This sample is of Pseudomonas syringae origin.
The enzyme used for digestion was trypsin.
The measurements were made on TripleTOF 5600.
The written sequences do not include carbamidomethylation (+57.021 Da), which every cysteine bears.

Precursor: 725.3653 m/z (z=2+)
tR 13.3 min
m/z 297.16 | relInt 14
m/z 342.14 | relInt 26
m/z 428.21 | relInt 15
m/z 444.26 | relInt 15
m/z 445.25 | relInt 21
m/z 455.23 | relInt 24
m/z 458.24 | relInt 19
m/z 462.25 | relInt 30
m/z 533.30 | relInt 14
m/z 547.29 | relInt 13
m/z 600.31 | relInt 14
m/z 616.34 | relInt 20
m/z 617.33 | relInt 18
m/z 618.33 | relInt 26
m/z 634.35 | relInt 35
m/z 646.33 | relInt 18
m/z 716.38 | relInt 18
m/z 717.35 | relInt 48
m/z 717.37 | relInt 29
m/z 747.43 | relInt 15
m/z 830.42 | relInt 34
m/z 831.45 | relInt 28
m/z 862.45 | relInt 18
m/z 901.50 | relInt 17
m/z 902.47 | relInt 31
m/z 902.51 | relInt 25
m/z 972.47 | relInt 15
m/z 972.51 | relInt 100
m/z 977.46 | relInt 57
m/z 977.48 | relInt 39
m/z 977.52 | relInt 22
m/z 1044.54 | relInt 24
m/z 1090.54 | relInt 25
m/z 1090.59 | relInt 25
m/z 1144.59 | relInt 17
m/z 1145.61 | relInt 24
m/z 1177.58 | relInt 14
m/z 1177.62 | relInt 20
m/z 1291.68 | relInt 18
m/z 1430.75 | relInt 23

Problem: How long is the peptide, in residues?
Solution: The peptide is 14 residues long.

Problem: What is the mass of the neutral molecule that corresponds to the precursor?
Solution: By the relation M = (m/z − 1.00728) × 2, M is 1448.716 Da.

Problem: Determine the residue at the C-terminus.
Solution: Lysine, symbol K.

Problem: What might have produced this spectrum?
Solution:
  SANSIDDITASLDK (99%)

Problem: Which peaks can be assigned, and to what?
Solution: {"342.14": "b_4-H2O", "455.23": "b_5-H2O", "462.25": "y_4", "533.30": "y_5", "616.34": "y_6-H2O", "634.35": "y_6", "646.33": "y_12++", "747.43": "y_7", "862.45": "y_8", "977.48": "y_9", "1090.54": "y_10", "1177.58": "y_11"}

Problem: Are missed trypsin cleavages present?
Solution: It has none.

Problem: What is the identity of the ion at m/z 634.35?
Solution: The peak at m/z 634.35 comes from y_6, that is, the last 6 residues (TASLDK), charge 1+.